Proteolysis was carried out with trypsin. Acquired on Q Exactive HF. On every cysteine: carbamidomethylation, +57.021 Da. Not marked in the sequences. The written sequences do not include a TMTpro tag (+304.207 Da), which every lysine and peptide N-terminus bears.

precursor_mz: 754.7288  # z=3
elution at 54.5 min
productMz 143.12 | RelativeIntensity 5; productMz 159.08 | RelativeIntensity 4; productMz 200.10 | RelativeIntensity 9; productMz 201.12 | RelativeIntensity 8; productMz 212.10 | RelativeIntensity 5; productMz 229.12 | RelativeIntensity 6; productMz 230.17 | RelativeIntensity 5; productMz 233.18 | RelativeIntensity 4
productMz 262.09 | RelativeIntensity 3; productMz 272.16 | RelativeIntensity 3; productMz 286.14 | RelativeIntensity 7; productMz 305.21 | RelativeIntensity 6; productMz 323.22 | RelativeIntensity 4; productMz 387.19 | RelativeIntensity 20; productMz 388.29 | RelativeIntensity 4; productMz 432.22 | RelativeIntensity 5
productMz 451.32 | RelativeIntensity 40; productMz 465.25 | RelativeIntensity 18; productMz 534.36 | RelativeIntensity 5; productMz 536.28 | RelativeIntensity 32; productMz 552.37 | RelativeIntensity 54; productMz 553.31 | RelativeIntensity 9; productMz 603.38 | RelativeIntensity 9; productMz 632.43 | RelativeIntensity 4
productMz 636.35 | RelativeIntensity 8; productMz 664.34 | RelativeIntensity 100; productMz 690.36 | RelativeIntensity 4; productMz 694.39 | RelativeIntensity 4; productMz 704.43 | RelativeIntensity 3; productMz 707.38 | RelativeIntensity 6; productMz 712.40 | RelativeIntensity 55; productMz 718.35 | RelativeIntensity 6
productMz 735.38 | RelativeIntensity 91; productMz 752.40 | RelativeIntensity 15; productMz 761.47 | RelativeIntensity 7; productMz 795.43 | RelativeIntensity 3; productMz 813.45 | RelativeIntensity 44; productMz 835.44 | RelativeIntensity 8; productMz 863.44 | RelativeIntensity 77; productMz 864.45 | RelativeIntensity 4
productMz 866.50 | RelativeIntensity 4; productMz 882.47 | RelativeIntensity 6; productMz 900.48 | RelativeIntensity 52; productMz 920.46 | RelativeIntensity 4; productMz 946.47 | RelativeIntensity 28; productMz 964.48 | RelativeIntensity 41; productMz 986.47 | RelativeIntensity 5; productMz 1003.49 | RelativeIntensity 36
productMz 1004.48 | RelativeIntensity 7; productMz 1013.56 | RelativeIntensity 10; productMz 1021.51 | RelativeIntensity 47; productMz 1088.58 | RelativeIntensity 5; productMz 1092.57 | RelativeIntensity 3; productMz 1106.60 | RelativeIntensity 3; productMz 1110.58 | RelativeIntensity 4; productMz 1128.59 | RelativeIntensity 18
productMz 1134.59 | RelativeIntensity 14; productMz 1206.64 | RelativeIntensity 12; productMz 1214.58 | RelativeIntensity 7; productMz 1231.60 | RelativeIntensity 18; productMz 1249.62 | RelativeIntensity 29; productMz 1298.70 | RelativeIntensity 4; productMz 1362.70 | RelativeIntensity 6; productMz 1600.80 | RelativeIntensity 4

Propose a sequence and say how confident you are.
CAQAQTGIDLSTCTK
Reliability: high, 99%

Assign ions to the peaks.
451.32: y1+, 552.37: y2+, 712.40: y3+, 813.45: y4+, 900.48: y5+, 1013.56: y6+, 1128.59: y7+, 1298.70: y9+, 465.25: b1+, 536.28: b2+, 664.34: b3+, 735.38: b4+, 863.44: b5+, 964.48: b6+, 1021.51: b7+, 1134.59: b8+, 1249.62: b9+, 1362.70: b10+, 534.36: y2-H2O+, 694.39: y3-H2O+, 795.43: y4-H2O+, 882.47: y5-H2O+, 1110.58: y7-H2O+, 718.35: b4-NH3+, 946.47: b6-H2O+, 1003.49: b7-H2O+, 1004.48: b7-NH3+, 1231.60: b9-H2O+, 636.35: a3+, 707.38: a4+, 835.44: a5+, 1106.60: a8+, 159.08: int(TG), 200.10: int(AQ), 201.12: int(LS), 229.12: int(ID), 262.09: int(TC), 272.16: int(TGI), 286.14: int(GID), 387.19: int(TGID), 305.21: tag ion

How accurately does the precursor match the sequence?
The m/z should be 754.7286 in theory, so the error is +0.2 ppm.

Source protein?
Cell cycle and apoptosis regulator 2 (Ccar2, F1LM55), residues 387 to 401.

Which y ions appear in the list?
y1, y2, y3, y4, y5, y6, y7 and y9.